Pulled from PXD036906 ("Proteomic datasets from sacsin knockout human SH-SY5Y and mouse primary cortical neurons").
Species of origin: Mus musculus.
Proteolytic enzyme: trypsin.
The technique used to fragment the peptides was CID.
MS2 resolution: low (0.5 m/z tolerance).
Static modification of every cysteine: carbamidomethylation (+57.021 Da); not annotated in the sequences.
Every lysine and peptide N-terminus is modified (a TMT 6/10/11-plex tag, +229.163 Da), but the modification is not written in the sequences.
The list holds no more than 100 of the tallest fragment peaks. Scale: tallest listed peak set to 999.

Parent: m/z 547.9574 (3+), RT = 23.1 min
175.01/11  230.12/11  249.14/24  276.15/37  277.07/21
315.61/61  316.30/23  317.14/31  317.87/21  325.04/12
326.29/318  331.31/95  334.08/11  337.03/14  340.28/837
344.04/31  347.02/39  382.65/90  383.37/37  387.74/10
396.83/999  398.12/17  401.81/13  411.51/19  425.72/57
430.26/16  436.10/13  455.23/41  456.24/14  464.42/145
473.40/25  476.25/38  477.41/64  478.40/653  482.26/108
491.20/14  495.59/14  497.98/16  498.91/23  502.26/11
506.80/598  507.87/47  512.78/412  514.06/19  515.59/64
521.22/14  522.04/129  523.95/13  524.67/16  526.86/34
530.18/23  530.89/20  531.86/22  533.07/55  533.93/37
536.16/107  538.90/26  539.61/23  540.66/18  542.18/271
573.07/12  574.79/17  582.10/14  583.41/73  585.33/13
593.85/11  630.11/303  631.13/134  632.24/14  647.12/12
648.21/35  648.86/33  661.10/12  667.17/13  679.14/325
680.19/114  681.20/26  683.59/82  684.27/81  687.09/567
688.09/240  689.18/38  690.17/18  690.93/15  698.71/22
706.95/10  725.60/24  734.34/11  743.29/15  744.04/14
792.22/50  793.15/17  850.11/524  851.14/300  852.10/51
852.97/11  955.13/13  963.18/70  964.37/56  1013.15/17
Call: PQSHLYGPGETAR (confident)
PTMs: only the fixed ones
Chemical formula: C69[13C]4H113N20[15N]O22
Theoretical neutral mass: 1640.8474 Da
Precursor error: +1.8 ppm
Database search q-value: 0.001
Observed mass: 1640.850 Da
Stretches of unproven order: P1-Q2, S3-H4, G9-E10, A12-R13
Fragment matches:
m/z 315.61: y6²⁺
m/z 340.28: b4²⁺
m/z 344.04: y7²⁺
m/z 347.02: y3
m/z 396.83: b5²⁺ or y11³⁺
m/z 425.72: y8²⁺
m/z 455.23: b2
m/z 456.24: b2 iso1
m/z 478.40: b6²⁺
m/z 482.26: y9²⁺
m/z 506.80: b7²⁺
m/z 533.07: y5
m/z 630.11: y6
m/z 631.13: y6 iso1
m/z 648.21: b10²⁺
m/z 679.14: b4
m/z 680.19: b4 iso1
m/z 687.09: y7
m/z 688.09: y7 iso1
m/z 698.71: b11²⁺
m/z 792.22: b5
m/z 793.15: b5 iso1
m/z 850.11: y8
m/z 851.14: y8 iso1
m/z 963.18: y9